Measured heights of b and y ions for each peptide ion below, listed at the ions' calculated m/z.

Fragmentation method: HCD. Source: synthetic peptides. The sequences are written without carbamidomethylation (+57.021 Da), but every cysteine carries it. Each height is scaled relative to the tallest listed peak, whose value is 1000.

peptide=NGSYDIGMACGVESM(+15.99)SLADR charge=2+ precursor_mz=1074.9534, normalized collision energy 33
175.119=1000 "y1+";537.194=513 "b5+";172.072=495 "b2+";924.409=404 "y8+";
1080.499=372 "y10+";795.367=337 "y7+";361.183=305 "y3+";561.299=270 "y5+";
259.104=254 "b3+";290.146=178 "y2+";1499.629=121 "y14+";474.267=112 "y4+";
708.334=97 "y6+"

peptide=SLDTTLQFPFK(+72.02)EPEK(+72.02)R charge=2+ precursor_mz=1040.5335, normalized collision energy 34
1174.610=1000 "y8+";601.330=427 "y4+";1321.679=312 "y9+";175.119=201 "y1+";
1449.737=172 "y10+";201.123=156 "b2+";730.373=126 "y5+";375.235=126 "y2+";
316.150=85 "b3+";1562.821=75 "y11+";930.489=66 "y6+";518.246=51 "b5+";
417.198=37 "b4+"

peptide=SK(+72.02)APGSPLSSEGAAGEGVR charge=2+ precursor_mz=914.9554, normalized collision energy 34
1229.612=1000 "y13+";1470.718=924 "y16+";359.193=665 "b3+";288.155=655 "b2+";
1019.475=549 "y11+";735.863=427 "y16++";716.369=323 "y8+";932.443=292 "y10+";
175.119=229 "y1+";1373.666=194 "y15+";615.310=186 "y13++";331.209=162 "y3+";
1541.755=159 "y17+";897.468=152 "b9+";1132.559=147 "y12+";845.411=141 "y9+";
771.381=140 "y17++";1316.644=130 "y14+";588.310=127 "y6+";517.273=118 "y5+";
659.347=46 "y7+";600.299=46 "b6+";658.826=45 "y14++";513.267=21 "b5+";
460.251=20 "y4+";274.187=18 "y2+";697.352=13 "b7+"

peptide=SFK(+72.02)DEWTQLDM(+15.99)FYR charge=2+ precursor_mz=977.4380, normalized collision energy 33
435.224=1000 "b3+";175.119=936 "y1+";1089.503=918 "y8+";747.313=534 "y5+";
1275.583=530 "y9+";988.456=467 "y7+";632.286=467 "y4+";860.388=434 "y12++";
860.397=434 "y6+";1207.563=407 "b9+";338.182=332 "y2+";1519.652=307 "y11+";
485.251=304 "y3+";550.251=261 "b4+";235.108=252 "b2+";1404.625=195 "y10+";
1322.590=173 "b10+";679.293=110 "b5+";1719.768=84 "y12+"

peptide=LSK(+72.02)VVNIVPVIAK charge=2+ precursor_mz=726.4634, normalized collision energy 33
527.355=1000 "y5+";952.619=589 "y9+";853.551=354 "y8+";401.239=334 "b3+";
626.424=268 "y6+";1051.687=265 "y10+";331.234=161 "y3+";500.308=139 "b4+";
218.150=138 "y2+";739.508=130 "y7+";147.113=62 "y1+";201.123=53 "b2+";
713.419=50 "b6+";826.503=48 "b7+";599.376=28 "b5+";427.279=23 "y8++";
1251.803=23 "y11+";430.302=18 "y4+";925.572=14 "b8+";1338.836=10 "y12+";
526.347=7 "y10++"

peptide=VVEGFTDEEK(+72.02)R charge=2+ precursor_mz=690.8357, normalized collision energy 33
1182.527=1000 "y9+";1053.485=902 "y8+";199.144=634 "b2+";849.395=576 "y6+";
175.119=528 "y1+";633.320=357 "y4+";633.324=357 "b6+";748.347=357 "y5+";
748.351=357 "b7+";996.463=235 "y7+";375.235=190 "y2+";532.277=151 "b5+";
504.278=149 "y3+";425.201=58 "y6++"

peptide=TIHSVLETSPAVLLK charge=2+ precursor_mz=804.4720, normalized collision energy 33
352.198=1000 "b3+";1070.646=954 "y10+";1256.746=860 "y12+";697.406=540 "y13++";
439.230=502 "b4+";1169.714=482 "y11+";640.439=445 "y6+";147.113=443 "y1+";
957.562=413 "y9+";373.281=411 "y3+";828.519=373 "y8+";260.197=296 "y2+";
538.298=268 "b5+";727.471=234 "y7+";1136.595=226 "b11+";780.425=210 "b7+";
651.382=184 "b6+";1235.663=182 "b12+";968.505=159 "b9+";881.473=129 "b8+";
568.801=115 "b11++";215.139=94 "b2+";472.349=91 "y4+";1348.747=80 "b13+";
1393.805=77 "y13+";533.282=54 "b10++"

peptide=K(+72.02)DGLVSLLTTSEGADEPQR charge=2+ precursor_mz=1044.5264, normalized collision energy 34
373.172=1000 "b3+";529.273=823 "y4+";1190.528=782 "y11+";1503.729=749 "y14+";
400.230=719 "y3+";1303.612=588 "y12+";1089.481=390 "y10+";486.256=377 "b4+";
316.150=357 "b2+";988.433=316 "y9+";772.358=282 "y7+";1602.797=237 "y15+";
1416.697=217 "y13+";175.119=185 "y1+";644.300=88 "y5+";585.324=85 "b5+";
901.401=73 "y8+";715.337=35 "y6+";785.440=29 "b7+"

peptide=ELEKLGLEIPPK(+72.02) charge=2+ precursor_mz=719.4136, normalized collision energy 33
243.134=1000 "b2+";655.366=87 "y5+";526.324=81 "y4+";413.239=76 "y3+";
613.356=71 "b5+";219.134=64 "y1+";500.271=47 "b4+";372.177=42 "b3+";
598.350=32 "y10++";768.450=23 "y6+"

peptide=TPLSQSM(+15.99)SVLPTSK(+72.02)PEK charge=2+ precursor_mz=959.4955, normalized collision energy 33
858.457=1000 "y7+";373.208=824 "y3+";971.541=343 "y8+";199.108=268 "b2+";
312.192=203 "b3+";1157.641=191 "y10+";573.324=166 "y4+";399.224=165 "b4+";
1060.534=152 "b10+";947.450=131 "b9+";1391.709=129 "y12+";1070.609=112 "y9+";
147.113=106 "y1+";660.356=87 "y5+";1304.677=86 "y11+";1606.799=71 "y14+";
1519.767=64 "y13+";527.282=61 "b5+";761.404=59 "y6+";614.314=57 "b6+";
848.382=47 "b8+";276.155=41 "y2+"

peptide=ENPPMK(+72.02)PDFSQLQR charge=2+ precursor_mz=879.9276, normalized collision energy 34
990.500=1000 "y8+";758.385=679 "y12++";175.119=589 "y1+";1418.710=268 "y11+";
1190.616=188 "y9+";778.421=163 "y6+";1321.657=153 "y10+";244.093=114 "b2+";
709.858=86 "y11++"

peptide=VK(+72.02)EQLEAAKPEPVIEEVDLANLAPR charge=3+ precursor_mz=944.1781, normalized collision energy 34
300.192=1000 "b2+";869.484=851 "y8+";1761.938=743 "y16+";1226.638=690 "y11+";
754.457=686 "y7+";968.552=588 "y9+";1097.595=546 "y10+";641.373=536 "y6+";
1339.722=457 "y12+";272.172=437 "y2+";570.336=381 "y5+";429.234=356 "b3+";
175.119=350 "y1+";1535.843=336 "y14+";343.209=275 "y3+";557.293=213 "b4+";
941.494=160 "b8+";1438.790=144 "y13+";945.520=141 "y17++";456.293=139 "y4+";
670.364=138 "y12++";670.377=138 "b5+";1266.171=110 "y23++";768.425=96 "y14++";
1295.684=96 "b11+";799.420=72 "b6+";1016.557=69 "y19++";1491.805=61 "b13+";
881.473=60 "y16++";1137.621=50 "y21++";1166.642=47 "b10+";1069.589=42 "b9+";
1664.885=42 "y15+";867.470=40 "b15++";1081.079=35 "y20++";981.525=34 "b17++";
802.948=33 "b14++";1201.650=31 "y22++";746.406=31 "b13++";696.872=23 "b12++"